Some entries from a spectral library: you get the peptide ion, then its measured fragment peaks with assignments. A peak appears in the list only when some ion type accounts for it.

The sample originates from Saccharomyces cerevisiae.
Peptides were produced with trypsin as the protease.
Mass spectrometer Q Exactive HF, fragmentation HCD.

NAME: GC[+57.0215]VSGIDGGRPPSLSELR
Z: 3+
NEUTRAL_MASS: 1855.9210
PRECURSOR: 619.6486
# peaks
158.092 27 "y1-NH3",
175.119 76 "y1",
190.065 25 "a2",
218.059 100 "b2",
258.145 17 "internal SGI",
271.150 14 "internal GGR",
286.141 27 "internal GID",
288.202 65 "y2",
357.216 27 "internal VSGI",
385.209 14 "internal PSLS",
584.826 58 "y11++",
642.339 20 "y12++",
727.391 30 "y14++",
770.906 58 "y15++",
801.447 13 "y7",
898.498 73 "y8"
//
Estimated probability: 0.99

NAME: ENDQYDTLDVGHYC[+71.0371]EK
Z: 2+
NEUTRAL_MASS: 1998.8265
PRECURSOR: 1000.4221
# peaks
147.113 17 "y1",
226.083 81 "b2-H2O",
227.065 18 "b2-NH3",
244.093 74 "b2",
258.144 24 "y2-H2O",
276.156 18 "y2",
341.107 100 "b3-H2O",
450.199 79 "y3",
469.171 26 "b4-H2O",
532.192 19 "internal GHYC[+71.0371]",
613.264 67 "y4",
632.227 14 "b5-H2O",
750.315 41 "y5",
807.343 68 "y6",
906.403 55 "y7",
1021.427 45 "y8",
1350.578 24 "y11"
//
Estimated probability: 0.90

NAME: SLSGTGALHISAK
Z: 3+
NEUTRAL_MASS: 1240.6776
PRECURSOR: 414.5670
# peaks
86.097 88 "imm. L/I",
101.071 6 "internal GA-CO",
110.072 51 "imm. H",
117.066 7 "internal SG-CO",
129.066 6 "internal GA",
129.103 37 "y1-H2O",
130.087 22 "y1-NH3",
131.082 7 "internal GT-CO",
141.066 4 "internal GT-H2O",
145.061 6 "internal SG",
147.113 25 "y1",
159.077 8 "internal GT",
173.129 100 "a2",
183.113 4 "b2-H2O",
200.140 2 "y2-H2O",
201.124 18 "b2",
212.104 7 "internal TGA-H2O",
218.151 8 "y2",
223.156 8 "internal LH-CO",
230.112 3 "internal TGA",
251.151 24 "internal LH",
278.166 4 "y5++",
305.182 14 "y3",
322.187 6 "internal ALH",
364.235 3 "internal LHI",
370.227 2 "y7++",
379.209 6 "internal GALH",
398.737 4 "y8++",
418.268 9 "y4",
555.323 7 "y5",
668.406 4 "y6",
739.445 2 "y7",
796.466 5 "y8"
//
Estimated probability: 0.99

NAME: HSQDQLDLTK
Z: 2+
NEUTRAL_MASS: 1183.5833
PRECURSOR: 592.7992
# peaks
84.045 8 "imm. Q-NH3",
84.081 35 "imm. K-NH3",
86.097 39 "imm. L/I",
101.071 5 "imm. Q",
101.108 4 "imm. K",
110.072 100 "imm. H",
129.102 43 "y1-H2O",
130.086 20 "y1-NH3",
147.112 32 "y1",
207.088 3 "b2-H2O",
225.098 17 "b2",
230.150 3 "y2-H2O",
248.161 13 "y2",
331.126 3 "internal SQD",
353.154 4 "b3",
357.179 3 "internal DQL",
361.243 5 "y3",
468.183 4 "b4",
472.202 5 "internal DQLD",
476.270 3 "y4",
596.239 7 "b5",
806.335 6 "b7-H2O",
824.352 13 "b7",
1047.529 4 "y9"
//
Estimated probability: 0.99

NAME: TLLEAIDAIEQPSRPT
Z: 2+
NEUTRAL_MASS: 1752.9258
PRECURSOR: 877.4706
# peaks
157.133 6 "internal AI-CO",
183.076 3 "internal EA-H2O",
185.127 5 "internal AI",
187.144 72 "a2",
197.128 7 "b2-H2O",
199.108 3 "y2-H2O",
199.180 6 "internal LL-CO",
201.087 6 "internal EA",
215.139 100 "b2",
217.118 13 "y2",
227.175 7 "internal LL",
229.118 6 "internal ID",
243.133 30 "internal LE",
300.155 13 "internal AID",
310.212 8 "b3-H2O",
314.170 39 "internal LEA",
328.221 20 "b3",
341.192 10 "internal PSR",
371.191 7 "internal IEQ",
373.217 3 "y3",
427.253 5 "internal LLEA",
429.201 8 "internal EAID",
429.266 4 "a4",
439.253 7 "b4-H2O",
457.263 10 "b4",
500.307 7 "a5",
510.291 18 "b5-H2O",
528.303 15 "b5",
540.270 7 "y5-NH3",
557.304 82 "y5",
641.385 5 "b6",
667.349 9 "y6-H2O",
668.341 20 "y6-NH3",
685.361 31 "y6",
796.389 8 "y7-H2O",
814.406 52 "y7",
927.489 39 "y8",
998.526 49 "y9",
1096.516 5 "y10-NH3",
1113.552 93 "y10",
1226.634 37 "y11",
1297.675 43 "y12",
1426.723 18 "y13",
1427.722 24 "y13 iso1"
//
Estimated probability: 0.99